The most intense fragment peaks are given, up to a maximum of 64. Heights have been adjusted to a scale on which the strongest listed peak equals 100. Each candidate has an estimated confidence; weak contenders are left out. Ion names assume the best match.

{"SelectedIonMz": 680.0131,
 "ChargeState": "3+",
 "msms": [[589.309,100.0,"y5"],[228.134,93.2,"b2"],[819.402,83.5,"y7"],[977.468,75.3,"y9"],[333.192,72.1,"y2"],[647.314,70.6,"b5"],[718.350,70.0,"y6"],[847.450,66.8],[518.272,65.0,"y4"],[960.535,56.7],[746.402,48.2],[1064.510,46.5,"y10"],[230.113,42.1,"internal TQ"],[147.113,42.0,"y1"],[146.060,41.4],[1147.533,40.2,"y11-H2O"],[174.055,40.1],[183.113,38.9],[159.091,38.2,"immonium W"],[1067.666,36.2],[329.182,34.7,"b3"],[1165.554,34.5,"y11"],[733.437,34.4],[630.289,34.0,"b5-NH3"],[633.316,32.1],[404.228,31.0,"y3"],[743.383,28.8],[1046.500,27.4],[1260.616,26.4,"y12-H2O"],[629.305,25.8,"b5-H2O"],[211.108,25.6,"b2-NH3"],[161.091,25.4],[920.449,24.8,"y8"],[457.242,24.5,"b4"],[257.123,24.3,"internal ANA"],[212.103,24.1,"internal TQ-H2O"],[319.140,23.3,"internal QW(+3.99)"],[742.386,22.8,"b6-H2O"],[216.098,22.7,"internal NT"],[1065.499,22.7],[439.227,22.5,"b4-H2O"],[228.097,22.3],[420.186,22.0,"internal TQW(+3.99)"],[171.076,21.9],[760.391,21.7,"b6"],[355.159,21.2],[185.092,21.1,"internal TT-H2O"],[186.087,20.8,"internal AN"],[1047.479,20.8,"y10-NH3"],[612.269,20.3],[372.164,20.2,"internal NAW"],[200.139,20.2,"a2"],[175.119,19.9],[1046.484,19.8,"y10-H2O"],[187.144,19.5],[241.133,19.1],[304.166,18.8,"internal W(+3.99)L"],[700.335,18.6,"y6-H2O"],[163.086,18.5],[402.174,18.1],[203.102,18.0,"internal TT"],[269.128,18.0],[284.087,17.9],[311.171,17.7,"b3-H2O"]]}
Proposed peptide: INTQW(+3.99)LLTSGTTEANAWK, strong, 90%
Theoretical neutral mass: 2037.0167 Da; Precursor error: +0.4 ppm; Bonds covered: 16 of 17; Residues the ladder does not order: I1-N2

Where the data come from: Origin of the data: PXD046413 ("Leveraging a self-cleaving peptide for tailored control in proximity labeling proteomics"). Sample origin: Homo sapiens. The sample was digested using trypsin. Recorded on Q Exactive HF. Where isotope peaks gave a fragment's charge, it was converted to its singly charged m/z.